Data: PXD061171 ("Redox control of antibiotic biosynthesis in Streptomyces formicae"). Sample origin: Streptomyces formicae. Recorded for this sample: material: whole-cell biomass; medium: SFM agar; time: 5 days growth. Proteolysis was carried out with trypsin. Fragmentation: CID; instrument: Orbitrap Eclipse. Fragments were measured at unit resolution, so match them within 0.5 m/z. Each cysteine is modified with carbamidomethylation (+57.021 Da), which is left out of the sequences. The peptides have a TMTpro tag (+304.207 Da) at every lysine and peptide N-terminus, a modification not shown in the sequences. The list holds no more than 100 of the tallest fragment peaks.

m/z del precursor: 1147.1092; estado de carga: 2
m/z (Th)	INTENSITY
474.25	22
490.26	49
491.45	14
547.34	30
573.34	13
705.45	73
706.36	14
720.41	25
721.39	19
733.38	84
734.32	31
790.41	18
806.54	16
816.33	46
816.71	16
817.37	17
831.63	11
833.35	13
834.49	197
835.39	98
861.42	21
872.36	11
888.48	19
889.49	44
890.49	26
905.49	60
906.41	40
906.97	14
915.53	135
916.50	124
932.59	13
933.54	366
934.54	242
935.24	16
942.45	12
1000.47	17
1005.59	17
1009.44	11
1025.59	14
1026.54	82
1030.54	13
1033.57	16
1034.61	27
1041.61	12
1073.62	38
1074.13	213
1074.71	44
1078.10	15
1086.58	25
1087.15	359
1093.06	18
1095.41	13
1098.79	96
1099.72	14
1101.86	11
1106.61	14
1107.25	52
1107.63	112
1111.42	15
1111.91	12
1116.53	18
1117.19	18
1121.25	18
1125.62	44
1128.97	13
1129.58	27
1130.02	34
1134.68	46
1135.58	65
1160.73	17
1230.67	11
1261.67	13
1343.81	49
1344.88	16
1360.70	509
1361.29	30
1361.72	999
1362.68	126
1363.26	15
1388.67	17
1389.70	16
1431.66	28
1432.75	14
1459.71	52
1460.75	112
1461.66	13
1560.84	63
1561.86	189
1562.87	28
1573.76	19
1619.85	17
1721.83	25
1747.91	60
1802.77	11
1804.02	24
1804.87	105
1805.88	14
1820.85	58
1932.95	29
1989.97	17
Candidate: GQGWTVPETQANFVWLR
Reliability: 99%
Modified residues: only the fixed ones | Elemental formula: C100[13C]7H158N26[15N]2O28 | Share of listed intensity explained: 32% | Neutral mass: 2292.204 Da
Peak identities:
mz,ion
474.25,y3
490.26,b2
491.45,b2 13C
547.34,b3
705.45,a4
720.41,y5
733.38,b4
734.32,b4 13C
834.49,y6 or b5
915.53,b6-18
933.54,b6
934.54,b6 13C
1134.68,y9
1343.81,y11-17
1344.88,y11-17 13C
1360.70,y11
1431.66,a11
1560.84,y13
1804.02,y15